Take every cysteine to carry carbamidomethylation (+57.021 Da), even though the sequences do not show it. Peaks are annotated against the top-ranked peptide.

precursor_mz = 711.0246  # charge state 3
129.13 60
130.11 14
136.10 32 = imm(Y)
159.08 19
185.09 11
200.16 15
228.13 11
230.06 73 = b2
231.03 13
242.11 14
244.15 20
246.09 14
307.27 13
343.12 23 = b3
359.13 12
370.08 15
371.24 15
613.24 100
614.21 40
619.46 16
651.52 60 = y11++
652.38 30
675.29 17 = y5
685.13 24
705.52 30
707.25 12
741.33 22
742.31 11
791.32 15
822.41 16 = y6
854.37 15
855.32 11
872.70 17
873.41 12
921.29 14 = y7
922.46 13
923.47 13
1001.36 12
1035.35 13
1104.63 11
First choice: DNIMNIEPGILVM[Oxidation]YHSIR
Confidence: 90%
PTMs: oxidation on M13; Mass error: -3.8 ppm; Share of listed intensity explained: 26%; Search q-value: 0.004; Order not fixed by the main ion series: D1-N2, M4-E7, P8-L11, Y14-R18

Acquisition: The study covers Drosophila melanogaster and Homo sapiens. Enzyme: trypsin. The instrument used was Orbitrap Fusion. Fragment masses are of low resolution, good to about 0.5 m/z.